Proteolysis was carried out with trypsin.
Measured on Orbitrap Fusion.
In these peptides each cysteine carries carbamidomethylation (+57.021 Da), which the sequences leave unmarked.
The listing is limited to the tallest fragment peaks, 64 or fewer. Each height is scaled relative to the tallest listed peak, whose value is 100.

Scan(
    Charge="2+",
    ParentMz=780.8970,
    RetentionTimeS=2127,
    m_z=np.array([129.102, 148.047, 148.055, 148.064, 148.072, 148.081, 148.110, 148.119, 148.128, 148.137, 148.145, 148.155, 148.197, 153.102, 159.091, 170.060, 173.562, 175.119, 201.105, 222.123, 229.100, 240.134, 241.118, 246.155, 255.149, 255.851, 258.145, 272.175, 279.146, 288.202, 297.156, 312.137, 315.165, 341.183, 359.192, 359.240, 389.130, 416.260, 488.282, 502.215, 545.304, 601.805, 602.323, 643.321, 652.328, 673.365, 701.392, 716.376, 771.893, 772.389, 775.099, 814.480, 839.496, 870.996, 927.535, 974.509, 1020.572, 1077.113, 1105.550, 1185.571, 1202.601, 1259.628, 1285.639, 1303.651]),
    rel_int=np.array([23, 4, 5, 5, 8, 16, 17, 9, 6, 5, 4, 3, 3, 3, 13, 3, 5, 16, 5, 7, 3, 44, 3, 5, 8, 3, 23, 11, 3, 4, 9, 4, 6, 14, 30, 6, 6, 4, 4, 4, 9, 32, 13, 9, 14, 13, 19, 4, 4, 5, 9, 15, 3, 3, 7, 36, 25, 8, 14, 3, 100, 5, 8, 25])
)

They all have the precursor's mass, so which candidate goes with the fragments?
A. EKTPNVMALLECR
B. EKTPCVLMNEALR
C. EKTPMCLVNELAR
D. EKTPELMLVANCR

It is C, EKTPMCLVNELAR. Count the b and y ions that match: 9 for A, 13 for B, 16 for C and 9 for D.

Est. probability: 99%
Fragment matches:
- 175.119: y1
- 246.155: y2
- 359.240: y3
- 488.282: y4
- 602.323: y5
- 701.392: y6
- 814.480: y7
- 974.509: y8
- 1105.550: y9
- 1202.601: y10
- 601.805: y10++
- 1303.651: y11
- 652.328: y11++
- 716.376: y12++
- 258.145: b2
- 359.192: b3
- 1185.571: y10-NH3
- 1285.639: y11-H2O
- 643.321: y11-H2O++
- 240.134: b2-H2O
- 241.118: b2-NH3
- 341.183: b3-H2O
- 771.893: precursor-H2O++
- 772.389: precursor-NH3++
- 201.105: internal PM-CO
- 229.100: internal PM
- 389.130: internal PMC
- 502.215: internal PMCL